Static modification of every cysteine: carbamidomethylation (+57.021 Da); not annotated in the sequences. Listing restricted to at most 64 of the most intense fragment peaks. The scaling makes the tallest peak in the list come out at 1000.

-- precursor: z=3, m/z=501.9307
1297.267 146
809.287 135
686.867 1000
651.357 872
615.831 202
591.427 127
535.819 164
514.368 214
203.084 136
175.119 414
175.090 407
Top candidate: MAACLRDGDIILR (prob. 99%)
Mods: only the fixed ones
Monoisotopic mass: 1502.7698 Da
Intensity explained: 89%
Bonds covered: 6 of 12
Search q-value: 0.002
Observed mass: 1502.770 Da
Order not shown by the fragments: L5-D9
Peak identities: y1 175.119, y4 514.368, y9(2+) 535.819, y10(2+) 615.831, y11(2+) 651.357, y12(2+) 686.867, b2 203.084, a2 175.090

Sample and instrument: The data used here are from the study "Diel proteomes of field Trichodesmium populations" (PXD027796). Sample details: organism: Trichodesmium; material: colonies of mixed morphology; setting: open ocean surface, subtropical Atlantic; extract: SDS protein extract, tryptic digest. Protein digestion was performed with trypsin. For these measurements the instrument was Q Exactive HF.